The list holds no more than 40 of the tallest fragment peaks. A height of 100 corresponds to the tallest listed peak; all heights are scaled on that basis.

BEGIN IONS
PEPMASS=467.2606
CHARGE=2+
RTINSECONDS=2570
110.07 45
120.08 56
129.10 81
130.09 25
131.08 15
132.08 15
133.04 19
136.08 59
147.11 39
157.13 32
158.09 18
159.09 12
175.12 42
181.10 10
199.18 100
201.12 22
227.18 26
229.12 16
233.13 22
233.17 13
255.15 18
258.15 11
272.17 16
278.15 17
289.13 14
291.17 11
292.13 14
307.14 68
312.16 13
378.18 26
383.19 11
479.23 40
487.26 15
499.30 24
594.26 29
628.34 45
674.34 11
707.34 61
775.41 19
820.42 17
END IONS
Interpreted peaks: 129.10 -> y1-H2O | 130.09 -> y1-NH3 | 133.04 -> immonium C(cam) | 147.11 -> y1 | 199.18 -> a2 | 227.18 -> b2 | 289.13 -> y2-H2O | 307.14 -> y2 | 378.18 -> y3 | 479.23 -> y4 | 594.26 -> y5 | 707.34 -> y6 | 820.42 -> y7
Assignment: ILLDTAC[+57.0215]K [99%]
Mods: carbamidomethylation on C7; Calculated monoisotopic mass: 932.5001 Da; Precursor error: +7.0 ppm; Intensity explained: 48%; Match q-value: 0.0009; Source protein: WD repeat-containing protein 81 (Wdr81, Q5ND34); Species: Mus musculus; Residues whose order the peaks leave open: none

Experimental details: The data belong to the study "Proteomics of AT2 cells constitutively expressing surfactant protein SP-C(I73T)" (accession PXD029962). Sample origin: Mus musculus. Experimental condition: strain: C57BL/6J; material: isolated lung alveolar type 2 cells; genotype: Sftpc I73T knock-in with Emc3 deletion in AT2 cells (I73T/CreERT;Emc3 flox/flox). The peptides result from digestion with trypsin. Instrument: Q Exactive HF (fragmentation by HCD).